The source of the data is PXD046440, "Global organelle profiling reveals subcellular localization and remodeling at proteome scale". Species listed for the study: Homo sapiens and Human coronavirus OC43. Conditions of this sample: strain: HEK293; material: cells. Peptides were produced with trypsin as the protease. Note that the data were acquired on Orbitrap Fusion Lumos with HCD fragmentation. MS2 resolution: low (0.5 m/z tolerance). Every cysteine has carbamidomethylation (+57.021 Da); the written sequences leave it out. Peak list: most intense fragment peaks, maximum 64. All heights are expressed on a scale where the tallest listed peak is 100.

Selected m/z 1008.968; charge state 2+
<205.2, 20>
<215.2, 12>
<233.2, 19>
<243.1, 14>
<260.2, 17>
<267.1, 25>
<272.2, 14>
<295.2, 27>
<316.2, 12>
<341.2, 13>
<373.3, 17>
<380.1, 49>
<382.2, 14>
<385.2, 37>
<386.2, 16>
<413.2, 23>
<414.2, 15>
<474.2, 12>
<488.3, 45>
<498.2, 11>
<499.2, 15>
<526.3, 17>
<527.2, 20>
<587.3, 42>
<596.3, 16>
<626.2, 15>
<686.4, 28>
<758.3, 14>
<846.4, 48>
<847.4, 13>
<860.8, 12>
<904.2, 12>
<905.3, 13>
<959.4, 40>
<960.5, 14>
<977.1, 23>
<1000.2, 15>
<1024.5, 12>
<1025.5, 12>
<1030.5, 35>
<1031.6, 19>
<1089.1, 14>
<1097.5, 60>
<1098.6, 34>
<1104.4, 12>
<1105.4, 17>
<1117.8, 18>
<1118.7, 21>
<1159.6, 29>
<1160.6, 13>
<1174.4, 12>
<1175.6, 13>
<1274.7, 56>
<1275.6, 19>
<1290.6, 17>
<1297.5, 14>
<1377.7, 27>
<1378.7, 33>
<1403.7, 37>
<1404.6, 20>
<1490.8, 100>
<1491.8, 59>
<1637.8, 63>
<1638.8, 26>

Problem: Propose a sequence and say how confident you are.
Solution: TMM[Oxidation]FSEDEALCVVDLLK
Certainty: very strong, 98%

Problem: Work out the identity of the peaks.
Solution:
* 205.2 = a_2
* 215.2 = b_2-H2O
* 233.2 = b_2
* 243.1 = y_2-NH3
* 260.2 = y_2
* 373.3 = y_3
* 380.1 = b_3
* 488.3 = y_4
* 499.2 = a_4
* 527.2 = b_4
* 587.3 = y_5
* 686.4 = y_6
* 846.4 = y_7
* 847.4 = y_7 iso1
* 959.4 = y_8
* 960.5 = y_8 iso1
* 1000.2 = prec-H2O++
* 1030.5 = y_9
* 1031.6 = y_9 iso1
* 1159.6 = y_10
* 1160.6 = y_10 iso1
* 1274.7 = y_11
* 1275.6 = y_11 iso1
* 1403.7 = y_12
* 1404.6 = y_12 iso1
* 1490.8 = y_13
* 1491.8 = y_13 iso1
* 1637.8 = y_14
* 1638.8 = y_14 iso1

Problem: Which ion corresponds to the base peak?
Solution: The peak at m/z 1490.8 is the ion y_13, which here means the last 13 residues (SEDEALCVVDLLK), charge 1+.

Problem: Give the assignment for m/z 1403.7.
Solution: The annotation at m/z 1403.7 is y_12, which stands for the last 12 residues (EDEALCVVDLLK), charge 1+.

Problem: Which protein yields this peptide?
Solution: Kinectin (KTN1, Q86UP2, Homo sapiens), residues 293 to 309.